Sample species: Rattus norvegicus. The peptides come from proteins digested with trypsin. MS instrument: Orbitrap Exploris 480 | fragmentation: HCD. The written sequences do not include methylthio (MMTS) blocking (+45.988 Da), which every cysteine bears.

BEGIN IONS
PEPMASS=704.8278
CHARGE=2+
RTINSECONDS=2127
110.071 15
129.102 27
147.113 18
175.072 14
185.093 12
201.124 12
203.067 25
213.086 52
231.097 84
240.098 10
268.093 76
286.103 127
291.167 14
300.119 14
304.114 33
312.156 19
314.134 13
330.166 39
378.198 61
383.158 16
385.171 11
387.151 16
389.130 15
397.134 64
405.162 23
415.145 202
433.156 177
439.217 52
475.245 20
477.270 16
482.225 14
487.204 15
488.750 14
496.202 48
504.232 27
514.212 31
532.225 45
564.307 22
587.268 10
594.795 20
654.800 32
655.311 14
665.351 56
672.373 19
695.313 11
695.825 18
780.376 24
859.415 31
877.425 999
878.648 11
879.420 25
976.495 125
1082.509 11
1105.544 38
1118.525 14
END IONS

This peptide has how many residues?
It has 14 residues.

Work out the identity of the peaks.
m/z 147.113: y1
m/z 291.167: y3
m/z 378.198: y4
m/z 477.270: y5
m/z 564.307: y6
m/z 665.351: y7
m/z 780.376: y8
m/z 877.425: y9
m/z 439.217: y9^2
m/z 976.495: y10
m/z 488.750: y10^2
m/z 1105.544: y11
m/z 203.067: b2
m/z 304.114: b3
m/z 433.156: b4
m/z 532.225: b5
m/z 129.102: y1-H2O
m/z 859.415: y9-H2O
m/z 594.795: y12-H2O^2
m/z 286.103: b3-H2O
m/z 415.145: b4-H2O
m/z 514.212: b5-H2O
m/z 175.072: a2
m/z 405.162: a4
m/z 504.232: a5
m/z 695.825: parent-H2O^2
m/z 185.093: int(PD-CO)
m/z 213.086: int(PD)
m/z 231.097: int(TE)
m/z 312.156: int(VPD)
m/z 314.134: int(PDT)
m/z 330.166: int(TEV)
m/z 587.268: int(PDTSVS)

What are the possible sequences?
DSTEVPDTSVSGSK
P(correct): 99%